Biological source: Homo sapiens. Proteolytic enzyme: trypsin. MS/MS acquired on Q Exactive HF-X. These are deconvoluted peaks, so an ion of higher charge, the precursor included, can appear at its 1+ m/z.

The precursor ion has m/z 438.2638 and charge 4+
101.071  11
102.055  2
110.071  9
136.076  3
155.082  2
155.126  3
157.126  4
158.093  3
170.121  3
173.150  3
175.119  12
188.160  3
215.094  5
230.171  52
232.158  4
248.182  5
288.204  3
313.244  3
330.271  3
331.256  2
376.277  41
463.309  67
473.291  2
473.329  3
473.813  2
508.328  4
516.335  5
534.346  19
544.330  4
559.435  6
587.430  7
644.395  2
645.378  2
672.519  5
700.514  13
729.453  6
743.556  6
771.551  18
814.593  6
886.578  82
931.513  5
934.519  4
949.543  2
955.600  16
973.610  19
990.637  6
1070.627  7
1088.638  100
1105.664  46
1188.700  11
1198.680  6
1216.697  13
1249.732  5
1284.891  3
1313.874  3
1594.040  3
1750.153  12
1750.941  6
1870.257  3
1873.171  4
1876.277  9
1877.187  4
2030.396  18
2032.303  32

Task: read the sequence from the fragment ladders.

The precursor appears at m/z 438.2638 with charge 4+; its neutral mass is 1749.026 Da.

Beginning at water plus a proton (19.018), read the y ions from the C-terminus:
y1 376.277: +357.259 = K(+229.16)
y2 463.309: +87.032 = S
y3 534.346: +71.037 = A
The whole peptide (MH+) lies 1215.69 above the last y ion, matching a stretch of undetermined residues

With a proton (1.007) as the starting point, the b ladder from the N-terminus reads:
b1 587.430: +586.423 = K(+229.16) with the terminal +229.16
b2 700.514: +113.084 = L/I
b3 771.551: +71.037 = A
b4 886.578: +115.027 = D
b5 973.610: +87.032 = S
b6 1088.638: +115.028 = D
b7 1216.697: +128.059 = Q
MH+ minus water minus the last b ion: 515.33 = a stretch of undetermined residues

(tmt)-K(tmt)LADSDQASK(tmt) is the matched peptide, and its calculated mass is 1749.024 Da. Caveat: nothing in these steps tells L from I.

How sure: high
Matched peaks: immonium Q = 101.071, tag ion = 230.171, y2^2 = 232.158, y1 = 376.277, y2 = 463.309, y3-18 = 516.335, y3 = 534.346, a1 = 559.435, b1 = 587.430, y4-18 = 644.395, y4-17 = 645.378, a2 = 672.519, b2 = 700.514, a3 = 743.556, b3 = 771.551, b4 = 886.578, b5-18 = 955.600, b5 = 973.610, b6-18 = 1070.627, b6 = 1088.638, a7 = 1188.700, b7-18 = 1198.680, b7 = 1216.697